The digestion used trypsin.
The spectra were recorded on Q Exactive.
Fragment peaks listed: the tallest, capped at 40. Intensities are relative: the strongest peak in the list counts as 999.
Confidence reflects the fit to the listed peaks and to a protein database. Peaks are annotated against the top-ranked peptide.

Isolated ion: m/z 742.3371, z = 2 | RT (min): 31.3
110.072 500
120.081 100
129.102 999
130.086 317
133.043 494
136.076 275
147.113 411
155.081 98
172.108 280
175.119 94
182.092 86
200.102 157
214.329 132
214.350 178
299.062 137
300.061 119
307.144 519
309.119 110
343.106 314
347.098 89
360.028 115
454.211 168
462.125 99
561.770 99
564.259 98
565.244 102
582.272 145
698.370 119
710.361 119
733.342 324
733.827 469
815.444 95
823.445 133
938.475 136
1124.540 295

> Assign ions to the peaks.
- 129.102: y1-H2O
- 307.144: y2
- 133.043: C(cam) immonium
- 733.827: prec-NH3++
- 147.113: y1
- 130.086: y1-NH3
- 343.106: b3-NH3
- 1124.540: y9
- 172.108: a2
- 454.211: y3
- 200.102: b2
- 582.272: y4
- 938.475: y7
- 823.445: y6
- 710.361: y5
- 565.244: y4-NH3
- 120.081: F immonium
- 462.125: internal-C[+57.0215]GED
- 564.259: y4-H2O
- 347.098: internal-C[+57.0215]GE
- 182.092: b2-H2O

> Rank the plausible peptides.
QAC[+57.0215]GEDLKQFC[+57.0215]K
Est. probability: 99%

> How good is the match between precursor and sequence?
Computed m/z 742.3370, giving +0.1 ppm error.

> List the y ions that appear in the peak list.
y1, y2, y3, y4, y5, y6, y7 and y9.